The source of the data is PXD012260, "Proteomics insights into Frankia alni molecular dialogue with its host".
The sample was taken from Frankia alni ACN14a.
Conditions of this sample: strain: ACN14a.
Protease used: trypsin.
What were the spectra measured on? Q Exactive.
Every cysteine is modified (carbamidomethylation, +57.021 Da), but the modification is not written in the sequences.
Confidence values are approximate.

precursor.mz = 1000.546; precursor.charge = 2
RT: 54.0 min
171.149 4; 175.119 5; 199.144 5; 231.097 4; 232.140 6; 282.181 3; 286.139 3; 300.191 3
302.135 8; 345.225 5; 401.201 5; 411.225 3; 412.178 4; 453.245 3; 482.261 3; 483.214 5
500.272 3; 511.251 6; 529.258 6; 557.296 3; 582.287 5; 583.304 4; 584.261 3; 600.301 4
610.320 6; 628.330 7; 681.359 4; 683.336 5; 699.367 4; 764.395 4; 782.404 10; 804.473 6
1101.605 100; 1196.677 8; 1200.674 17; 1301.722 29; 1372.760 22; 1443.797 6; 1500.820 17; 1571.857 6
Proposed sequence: VVTEAGAATVPAEAQFIIGR, probability 0.99
Mods: none; Chemical formula: C89H146N24O28; Share of listed intensity explained: 83%; Bonds covered: 13 of 19; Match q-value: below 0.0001; Protein: ABC transporter ATP-binding protein (FRAAL1581, Q0RQD9); Location: 8-27; Organism: Frankia alni; Precursor neutral mass: 1999.077 Da
Fragment annotation:
175.119 → y1
232.140 → y2
345.225 → y3
804.473 → y7
1101.605 → y10
1200.674 → y11
1301.722 → y12
1372.760 → y13
1443.797 → y14
1500.820 → y15
1571.857 → y16
199.144 → b2
300.191 → b3
500.272 → b5
557.296 → b6
628.330 → b7
699.367 → b8
282.181 → b3-H2O
411.225 → b4-H2O
482.261 → b5-H2O
610.320 → b7-H2O
681.359 → b8-H2O
782.404 → b9-H2O
171.149 → a2
231.097 → internal TE
302.135 → internal TEA
401.201 → internal VTEA